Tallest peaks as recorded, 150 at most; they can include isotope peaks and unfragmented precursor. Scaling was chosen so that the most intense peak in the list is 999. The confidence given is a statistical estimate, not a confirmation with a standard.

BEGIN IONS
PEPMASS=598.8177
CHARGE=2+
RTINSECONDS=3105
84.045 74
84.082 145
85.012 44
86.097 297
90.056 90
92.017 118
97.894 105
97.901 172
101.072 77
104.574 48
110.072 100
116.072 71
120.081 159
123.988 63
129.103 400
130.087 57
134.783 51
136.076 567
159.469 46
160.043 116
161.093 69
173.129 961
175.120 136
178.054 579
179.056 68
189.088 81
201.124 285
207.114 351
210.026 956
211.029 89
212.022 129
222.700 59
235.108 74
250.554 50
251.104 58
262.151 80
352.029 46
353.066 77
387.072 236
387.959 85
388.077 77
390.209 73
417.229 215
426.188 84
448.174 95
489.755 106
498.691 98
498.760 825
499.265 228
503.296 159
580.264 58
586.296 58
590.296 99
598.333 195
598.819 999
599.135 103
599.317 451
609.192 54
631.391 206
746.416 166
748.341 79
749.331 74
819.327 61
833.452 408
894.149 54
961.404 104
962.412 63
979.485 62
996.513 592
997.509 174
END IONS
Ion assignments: 598.819: precursor 2+; 173.129: a2; 498.760: y8 2+; 996.513: y8; 136.076: Imm-Y; 599.317: precursor 2+ isotope; 833.452: y7; 86.097: Imm-L/I; 201.124: b2; 499.265: y8 2+ isotope; 417.229: y7 2+; 631.391: y5; 997.509: y8 isotope; 746.416: y6; 503.296: y4; 84.082: Imm-K-NH3; 175.120: y1; 489.755: y8-H2O 2+; 262.151: y2; 101.072: Imm-Q; 84.045: Imm-Q-NH3; 390.209: y3; 979.485: y8-NH3; 251.104: int(YS)
Peptide candidates: {"SIYSDKLQSR": "99%"}
Precursor mass error: +1.0 ppm
Cleavages seen: 8 of 9
Neutral mass: 1195.621 Da
Order not shown by the fragments: S1-I2

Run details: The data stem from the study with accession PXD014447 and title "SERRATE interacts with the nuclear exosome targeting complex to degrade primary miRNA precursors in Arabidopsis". The sample material stems from Arabidopsis thaliana. Enzymatic digestion was performed using trypsin. Acquisition instrument: Q Exactive.